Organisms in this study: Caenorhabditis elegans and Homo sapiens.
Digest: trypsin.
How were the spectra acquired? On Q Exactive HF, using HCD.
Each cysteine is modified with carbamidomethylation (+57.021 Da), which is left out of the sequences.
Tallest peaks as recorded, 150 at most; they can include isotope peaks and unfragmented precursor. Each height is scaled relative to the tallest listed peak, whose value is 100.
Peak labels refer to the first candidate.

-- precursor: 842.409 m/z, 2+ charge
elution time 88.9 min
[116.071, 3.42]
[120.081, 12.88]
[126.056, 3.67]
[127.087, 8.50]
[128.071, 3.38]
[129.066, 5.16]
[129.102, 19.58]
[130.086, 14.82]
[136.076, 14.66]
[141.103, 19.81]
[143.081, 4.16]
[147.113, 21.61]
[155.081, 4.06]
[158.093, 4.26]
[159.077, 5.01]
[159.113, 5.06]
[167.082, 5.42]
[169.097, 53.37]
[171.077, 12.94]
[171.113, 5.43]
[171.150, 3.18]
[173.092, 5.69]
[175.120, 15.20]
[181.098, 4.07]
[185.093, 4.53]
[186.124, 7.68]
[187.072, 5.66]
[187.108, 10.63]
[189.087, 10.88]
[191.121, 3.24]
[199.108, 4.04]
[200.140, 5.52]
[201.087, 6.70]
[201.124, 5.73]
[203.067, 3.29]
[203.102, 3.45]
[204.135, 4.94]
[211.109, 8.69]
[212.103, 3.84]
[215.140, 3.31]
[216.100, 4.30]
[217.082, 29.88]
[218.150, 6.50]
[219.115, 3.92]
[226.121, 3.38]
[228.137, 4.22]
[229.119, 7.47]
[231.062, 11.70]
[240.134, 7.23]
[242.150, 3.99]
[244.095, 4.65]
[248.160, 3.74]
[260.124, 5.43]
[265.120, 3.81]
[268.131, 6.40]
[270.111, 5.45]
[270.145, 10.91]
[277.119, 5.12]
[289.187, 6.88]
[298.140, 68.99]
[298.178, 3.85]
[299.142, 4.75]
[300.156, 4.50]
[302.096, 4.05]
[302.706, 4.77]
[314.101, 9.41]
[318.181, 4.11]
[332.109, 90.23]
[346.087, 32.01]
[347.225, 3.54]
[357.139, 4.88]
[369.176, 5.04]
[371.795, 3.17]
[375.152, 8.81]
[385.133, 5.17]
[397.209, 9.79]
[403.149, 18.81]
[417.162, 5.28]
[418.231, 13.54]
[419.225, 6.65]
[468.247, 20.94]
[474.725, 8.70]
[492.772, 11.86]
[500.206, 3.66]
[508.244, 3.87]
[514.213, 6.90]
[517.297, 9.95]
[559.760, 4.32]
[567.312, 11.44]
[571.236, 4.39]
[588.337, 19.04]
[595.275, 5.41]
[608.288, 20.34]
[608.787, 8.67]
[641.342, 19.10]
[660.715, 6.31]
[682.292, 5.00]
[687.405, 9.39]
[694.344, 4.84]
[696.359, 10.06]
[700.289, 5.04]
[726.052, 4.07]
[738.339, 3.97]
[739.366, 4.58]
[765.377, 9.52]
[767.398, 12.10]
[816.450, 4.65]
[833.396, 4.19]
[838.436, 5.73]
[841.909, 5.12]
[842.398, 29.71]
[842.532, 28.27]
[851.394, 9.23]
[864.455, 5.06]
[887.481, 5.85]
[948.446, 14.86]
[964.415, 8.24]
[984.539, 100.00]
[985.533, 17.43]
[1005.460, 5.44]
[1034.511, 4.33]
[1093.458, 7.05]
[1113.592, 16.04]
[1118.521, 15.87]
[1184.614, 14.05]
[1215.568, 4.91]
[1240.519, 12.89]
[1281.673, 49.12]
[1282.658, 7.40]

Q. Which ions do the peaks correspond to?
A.
mz,ion
147.113,y1
218.150,y2
289.187,y3
418.231,y4
517.297,y5
588.337,y6
687.405,y7
816.450,y8
887.481,y9
984.539,y10
492.772,y10^2
1113.592,y11
1184.614,y12
1281.673,y13
641.342,y13^2
217.082,b2
332.109,b3
403.149,b4
500.206,b5
571.236,b6
700.289,b7
129.102,y1-H2O
130.086,y1-NH3
200.140,y2-H2O
201.124,y2-NH3
314.101,b3-H2O
385.133,b4-H2O
189.087,a2
375.152,a4
833.396,precursor-H2O^2
141.103,internal AP-CO
143.081,internal AA
159.077,internal DA-CO
169.097,internal AP
171.113,internal VA
173.092,internal AE-CO
187.072,internal DA
201.087,internal AE
203.067,internal DD-CO
211.109,internal EV-H2O
229.119,internal EV
231.062,internal DD
240.134,internal APA
298.140,internal PAE
300.156,internal AEV
369.176,internal APAE
397.209,internal PAEV
468.247,internal PAEVA
567.312,internal PAEVAV
595.275,internal PAEPAE
299.142,internal PAE 13C

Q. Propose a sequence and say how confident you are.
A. TDDAPAEPAEVAVEAAK 0.99

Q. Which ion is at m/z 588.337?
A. The peak at m/z 588.337 comes from y6, that is, the last 6 residues (AVEAAK), charge 1+.

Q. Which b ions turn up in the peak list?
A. b2, b3, b4, b5, b6 and b7.

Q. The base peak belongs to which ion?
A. At m/z 984.539: y10, corresponding to the last 10 residues (PAEVAVEAAK), charge 1+.

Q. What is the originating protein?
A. AT hook Transcription Factor family (attf-2, O17406, Caenorhabditis elegans), residues 88 to 104.